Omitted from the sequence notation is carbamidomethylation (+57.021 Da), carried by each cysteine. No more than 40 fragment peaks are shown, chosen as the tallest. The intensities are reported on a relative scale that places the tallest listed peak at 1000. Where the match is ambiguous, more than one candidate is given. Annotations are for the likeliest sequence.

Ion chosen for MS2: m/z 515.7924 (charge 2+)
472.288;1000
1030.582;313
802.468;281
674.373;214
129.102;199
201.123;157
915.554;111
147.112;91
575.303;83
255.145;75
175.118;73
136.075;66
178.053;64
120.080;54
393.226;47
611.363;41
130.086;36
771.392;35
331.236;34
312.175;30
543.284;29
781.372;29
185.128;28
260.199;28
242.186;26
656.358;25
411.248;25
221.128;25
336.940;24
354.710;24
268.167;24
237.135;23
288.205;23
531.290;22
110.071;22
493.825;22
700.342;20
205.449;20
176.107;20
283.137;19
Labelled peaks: 129.10 y1-H2O, 130.09 y1-NH3, 147.11 y1, 201.12 a2, 242.19 y2-H2O, 260.20 y2, 331.24 y3, 393.23 y7-NH3++, 575.30 y5, 656.36 y6-H2O, 674.37 y6, 700.34 b6, 771.39 b7, 802.47 y7, 915.55 y8, 1030.58 p
Peptide matches:
* DLKVEDAIK	0.99
PTMs: none; Formula: C45H79N11O16; Theoretical neutral mass: 1029.5706 Da; Mass error: -0.4 ppm; Bond coverage: 7 of 8; Protein match: Tryptophan--tRNA ligase, cytoplasmic (TrpRS, Q0KI98); Residues: 166-174; Organism: Drosophila melanogaster

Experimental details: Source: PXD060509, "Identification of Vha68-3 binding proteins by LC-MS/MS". The analysed material came from Drosophila melanogaster. Recorded for this sample: strain: S2 cell line; material: cells; extract: anti-HA immunoprecipitate, in-gel digest. Proteins were cut into peptides with trypsin. The mass spectrometer was Orbitrap Fusion Lumos. Processing: isotope clusters collapsed and converted to charge 1; other peaks left as measured.